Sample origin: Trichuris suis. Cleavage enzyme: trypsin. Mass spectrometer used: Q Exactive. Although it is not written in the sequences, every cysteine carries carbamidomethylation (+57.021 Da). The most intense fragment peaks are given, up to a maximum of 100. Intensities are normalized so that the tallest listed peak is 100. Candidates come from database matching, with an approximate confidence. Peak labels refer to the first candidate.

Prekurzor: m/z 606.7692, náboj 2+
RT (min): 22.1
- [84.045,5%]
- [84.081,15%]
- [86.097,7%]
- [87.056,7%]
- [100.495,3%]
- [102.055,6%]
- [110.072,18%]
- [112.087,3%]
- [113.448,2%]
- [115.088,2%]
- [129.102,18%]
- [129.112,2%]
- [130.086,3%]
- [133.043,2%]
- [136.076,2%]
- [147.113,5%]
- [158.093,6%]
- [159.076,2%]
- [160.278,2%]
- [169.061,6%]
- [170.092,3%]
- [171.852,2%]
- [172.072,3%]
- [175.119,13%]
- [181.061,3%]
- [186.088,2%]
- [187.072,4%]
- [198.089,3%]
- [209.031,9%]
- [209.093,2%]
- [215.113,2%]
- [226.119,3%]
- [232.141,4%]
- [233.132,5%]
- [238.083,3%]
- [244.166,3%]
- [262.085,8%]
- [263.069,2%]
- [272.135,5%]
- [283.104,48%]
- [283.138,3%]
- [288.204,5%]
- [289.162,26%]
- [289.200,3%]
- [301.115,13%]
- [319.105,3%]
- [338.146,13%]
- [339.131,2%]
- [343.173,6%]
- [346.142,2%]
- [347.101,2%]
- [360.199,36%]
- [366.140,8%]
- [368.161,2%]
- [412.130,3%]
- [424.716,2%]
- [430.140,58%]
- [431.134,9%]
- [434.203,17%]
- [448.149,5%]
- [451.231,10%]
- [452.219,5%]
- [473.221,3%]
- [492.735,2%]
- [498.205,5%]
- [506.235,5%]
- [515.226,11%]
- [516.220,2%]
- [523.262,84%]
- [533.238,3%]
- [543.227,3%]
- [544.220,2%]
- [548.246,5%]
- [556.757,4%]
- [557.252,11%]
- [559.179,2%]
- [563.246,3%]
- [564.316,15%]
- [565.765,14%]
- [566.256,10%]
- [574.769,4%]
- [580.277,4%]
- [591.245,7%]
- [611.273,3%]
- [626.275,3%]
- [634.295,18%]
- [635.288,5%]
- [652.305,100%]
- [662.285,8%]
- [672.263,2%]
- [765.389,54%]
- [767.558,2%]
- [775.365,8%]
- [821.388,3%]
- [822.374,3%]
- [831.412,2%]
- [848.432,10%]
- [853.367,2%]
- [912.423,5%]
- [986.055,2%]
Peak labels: 175.119 = y1 +R; 232.141 = y2 +G; 289.162 = y3 +G; 360.199 = y4 +A; 523.262 = y5 +Y; 652.305 = y6 +E; 765.389 = y7 +I; 912.423 = y8 +M[Oxidation]; 187.072 = b2 +EG; 301.115 = b3 +N; 448.149 = b4 +M[Oxidation]; 158.093 = y1-NH3; 215.113 = y2-NH3; 272.135 = y3-NH3; 343.173 = y4-NH3; 506.235 = y5-NH3; 634.295 = y6-H2O; 848.432 = y8-CH4SO; 533.238 = y10-H2O^2; 169.061 = b2-H2O; 283.104 = b3-H2O; 430.140 = b4-H2O; 543.227 = b5-H2O; 626.275 = b6-CH4SO; 672.263 = b6-H2O; 102.055 = a1; 159.076 = a2; 574.769 = p-CH4SO^2; 172.072 = internal GN; 186.088 = internal AGG; 262.085 = internal NM[Oxidation]; 319.105 = internal GNM[Oxidation]; 84.045 = imm(E-H2O); 86.097 = imm(L/I); 87.056 = imm(N); 112.087 = imm(R-NH3); 129.112 = imm(R); 136.076 = imm(Y)
Peptide: EGNM[Oxidation]IEYAGGR (99%)
Precursor mass error: -0.2 ppm
Intensity explained: 63%
Organism: Trichuris suis
Order not shown by the fragments: E1-G2